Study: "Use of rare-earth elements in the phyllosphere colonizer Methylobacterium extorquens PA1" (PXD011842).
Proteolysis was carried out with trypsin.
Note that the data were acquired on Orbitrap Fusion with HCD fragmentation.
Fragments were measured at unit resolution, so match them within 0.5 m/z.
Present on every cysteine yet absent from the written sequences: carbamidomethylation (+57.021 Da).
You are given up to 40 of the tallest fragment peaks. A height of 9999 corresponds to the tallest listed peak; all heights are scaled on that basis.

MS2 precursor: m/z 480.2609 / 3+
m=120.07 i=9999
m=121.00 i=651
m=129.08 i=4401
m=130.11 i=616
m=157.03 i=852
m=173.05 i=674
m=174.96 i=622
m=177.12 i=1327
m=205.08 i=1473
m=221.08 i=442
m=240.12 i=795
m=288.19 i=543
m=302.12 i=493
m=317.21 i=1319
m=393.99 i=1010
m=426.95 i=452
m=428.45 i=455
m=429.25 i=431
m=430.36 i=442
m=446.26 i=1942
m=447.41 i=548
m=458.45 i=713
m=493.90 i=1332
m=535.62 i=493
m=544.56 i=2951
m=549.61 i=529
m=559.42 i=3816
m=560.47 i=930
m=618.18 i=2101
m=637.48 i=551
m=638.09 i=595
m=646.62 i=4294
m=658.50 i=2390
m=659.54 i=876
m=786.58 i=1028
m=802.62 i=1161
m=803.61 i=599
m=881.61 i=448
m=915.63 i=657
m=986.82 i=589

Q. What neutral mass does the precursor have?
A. 1437.761 Da, which is the difference m/z − 1.00728 multiplied by 3.

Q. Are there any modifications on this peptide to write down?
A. No modifications to list.

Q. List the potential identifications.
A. FGFTAEKVIEAAR (secure)

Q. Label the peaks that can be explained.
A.
- 120.07: F immonium
- 157.03: y1-H2O
- 177.12: a2
- 205.08: b2
- 317.21: y3
- 393.99: y7²⁺
- 446.26: y4
- 447.41: y4 M+1
- 458.45: y8²⁺
- 493.90: y9²⁺
- 544.56: y10²⁺
- 559.42: y5
- 560.47: y5 M+1
- 618.18: y11²⁺
- 637.48: y12-H2O²⁺
- 646.62: y12²⁺
- 658.50: y6
- 659.54: y6 M+1
- 786.58: y7
- 915.63: y8

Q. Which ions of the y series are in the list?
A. y3, y4, y5, y6, y7, y8, y9, y10, y11 and y12.